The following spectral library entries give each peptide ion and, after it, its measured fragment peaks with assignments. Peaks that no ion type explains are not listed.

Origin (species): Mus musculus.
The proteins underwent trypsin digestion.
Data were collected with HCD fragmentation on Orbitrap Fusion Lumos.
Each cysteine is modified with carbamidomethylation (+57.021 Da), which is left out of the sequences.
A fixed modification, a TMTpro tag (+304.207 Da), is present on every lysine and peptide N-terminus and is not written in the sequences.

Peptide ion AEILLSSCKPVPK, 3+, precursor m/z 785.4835
305.215	239	whole tag
348.257	49	a1
376.252	131	b1
451.320	142	y1
477.299	40	a2
505.295	258	b2
548.374	999	y2
590.384	43	a3
618.380	263	b3
629.433	23	y3-H2O
647.441	38	y3
712.432	29	y7++
731.463	306	b4
744.495	240	y4
755.950	39	y8++
767.404	42	internal-SSCK
805.977	171	b9++
844.548	171	b5
904.037	95	b11++
913.570	31	b6-H2O
931.581	80	b6
1000.599	33	b7-H2O
1178.637	29	b8
1510.893	23	y8
Assignment confidence: 99%

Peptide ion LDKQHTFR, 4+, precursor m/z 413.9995
101.071	110	imm(Q)
110.071	916	imm(H)
112.087	53	imm(R-NH3)
120.081	88	imm(F)
158.093	99	y1-NH3
175.119	567	y1
221.104	128	internal-HT-H2O
221.129	178	internal-TF-CO
239.114	105	internal-HT
249.123	65	internal-TF
271.645	130	y4-H2O++
280.651	161	y4++
305.162	86	y2-NH3
305.215	999	whole tag
322.188	309	y2
335.675	59	y5-H2O++
336.167	48	y5-NH3++
390.304	107	a1
405.221	52	y3-H2O
418.299	534	b1
423.236	875	y3
483.318	421	b3++
533.322	503	b2
542.285	153	y4-H2O
543.263	58	y4-NH3
547.348	229	b4++
548.337	77	internal-DK
560.295	572	y4
561.371	51	internal-KQ
618.347	48	y7++
618.846	48	y7++ isotope
670.343	47	y5-H2O
671.327	165	y5-NH3
688.353	153	y5
Assignment confidence: 99%

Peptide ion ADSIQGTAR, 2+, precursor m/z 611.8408
158.092	78	y1-NH3
175.119	316	y1
229.129	90	y2-NH3
246.157	78	y2
305.214	62	whole tag
376.251	84	b1
387.199	66	y4-NH3
404.226	75	y4
491.279	252	b2
515.258	56	y5-NH3
532.285	48	y5
578.311	279	b3
602.834	70	parent-H2O++
645.369	47	y6
663.399	51	a4
691.396	239	b4
732.401	999	y7
819.456	107	b5
847.431	124	y8
876.472	62	b6
977.521	56	b7
Assignment confidence: 99%

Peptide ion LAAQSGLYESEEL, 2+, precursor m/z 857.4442
102.055	62	imm(E)
136.076	488	imm(Y)
189.087	114	internal-ES-CO
199.071	109	internal-ES-H2O
217.082	232	internal-ES
241.082	111	internal-EE-H2O
243.134	336	y2-H2O
259.093	94	internal-EE
261.145	53	y2
265.118	86	internal-YE-CO
293.113	208	internal-YE
305.215	103	whole tag
328.114	84	internal-ESE-H2O
346.125	112	internal-ESE
362.135	109	internal-YES-H2O
380.145	43	internal-YES
390.304	112	a1
418.299	407	b1
489.336	389	b2
560.373	434	b3
660.438	61	a4
688.432	369	b4
757.457	38	b5-H2O
775.464	188	b5
814.475	158	b6-H2O
815.459	33	b6-NH3
832.486	999	b6
917.575	245	a7
928.544	39	b7-NH3
945.570	738	b7
1080.639	58	a8
1108.631	112	b8
1237.678	72	b9
Assignment confidence: 99%

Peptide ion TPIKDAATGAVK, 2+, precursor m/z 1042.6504
305.214	368	whole tag
378.268	258	a1
406.262	874	b1
451.320	999	y1
550.391	374	y2
588.402	174	a3
616.401	213	b3
678.449	319	y4
734.950	180	y9++
758.473	217	internal-PIKD
767.958	143	b10++
779.496	236	y5
840.025	362	y11++
850.534	242	y6
900.547	141	internal-PIKDAA
921.567	448	y7
1033.645	112	parent-H2O++
1036.601	147	y8
1048.696	167	b4
1163.729	595	b5
1305.802	234	b7
1633.975	148	b11
1679.045	218	y11
Assignment confidence: 99%